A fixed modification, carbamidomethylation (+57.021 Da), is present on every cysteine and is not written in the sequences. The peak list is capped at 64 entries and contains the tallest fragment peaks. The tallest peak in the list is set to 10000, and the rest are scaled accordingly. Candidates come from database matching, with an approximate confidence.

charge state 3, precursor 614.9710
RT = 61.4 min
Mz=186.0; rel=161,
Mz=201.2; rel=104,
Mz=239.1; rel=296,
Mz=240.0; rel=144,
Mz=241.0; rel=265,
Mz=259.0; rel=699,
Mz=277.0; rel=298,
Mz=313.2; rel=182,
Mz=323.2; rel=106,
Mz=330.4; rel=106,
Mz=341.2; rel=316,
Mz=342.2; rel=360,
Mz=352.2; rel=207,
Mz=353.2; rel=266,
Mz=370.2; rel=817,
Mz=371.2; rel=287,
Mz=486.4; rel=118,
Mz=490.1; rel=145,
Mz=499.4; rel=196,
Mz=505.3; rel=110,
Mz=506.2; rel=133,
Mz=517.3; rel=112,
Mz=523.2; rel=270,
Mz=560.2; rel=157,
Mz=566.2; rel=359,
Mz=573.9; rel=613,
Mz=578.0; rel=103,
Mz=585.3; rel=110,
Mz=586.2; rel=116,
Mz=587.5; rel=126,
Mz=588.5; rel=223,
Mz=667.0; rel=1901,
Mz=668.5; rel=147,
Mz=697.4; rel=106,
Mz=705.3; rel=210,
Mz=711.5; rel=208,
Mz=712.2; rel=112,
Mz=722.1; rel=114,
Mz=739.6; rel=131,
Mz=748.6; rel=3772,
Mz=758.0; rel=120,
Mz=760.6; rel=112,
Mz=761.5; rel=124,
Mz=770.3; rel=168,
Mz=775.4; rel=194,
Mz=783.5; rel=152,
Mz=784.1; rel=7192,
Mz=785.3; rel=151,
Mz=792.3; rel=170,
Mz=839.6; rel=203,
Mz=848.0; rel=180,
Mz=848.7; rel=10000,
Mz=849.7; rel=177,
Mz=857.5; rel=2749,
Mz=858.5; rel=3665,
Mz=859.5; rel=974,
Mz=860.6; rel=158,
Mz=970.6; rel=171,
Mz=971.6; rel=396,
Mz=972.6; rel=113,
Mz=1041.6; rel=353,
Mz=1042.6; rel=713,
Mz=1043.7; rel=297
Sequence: YLRATNRSAIADYAEE
Match confidence: 0.90
Calculated monoisotopic mass: 1841.8908 Da | Matched intensity: 73% | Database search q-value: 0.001 | From protein: Aconitate hydratase, mitochondrial (SPAC24C9.06c, O13966) | Location: 313-328 | Organism: Schizosaccharomyces pombe | Stretches of unproven order: Y1-I10, A11-D12, A14-E15
Annotated peaks: 573.9 b(10)(2+), 667.0 b(12)(2+), 748.6 b(13)(2+), 784.1 y(14)(2+) or b(14)(2+), 839.6 b(15)-H2O(2+), 848.7 b(15)(2+), 857.5 b(7)-H2O, 858.5 b(7)-NH3, 859.5 b(7)-NH3 M+1

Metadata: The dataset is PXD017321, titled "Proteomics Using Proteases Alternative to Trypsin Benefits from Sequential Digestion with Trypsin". The material is from Schizosaccharomyces pombe OY26. Experimental condition: strain: oy26; material: whole cell lysate; extract: in-gel digest with GluC. Protease used: Glu-C. Setup: LTQ Orbitrap Elite, CID. Low-resolution MS/MS; allow 0.5 m/z on fragment masses.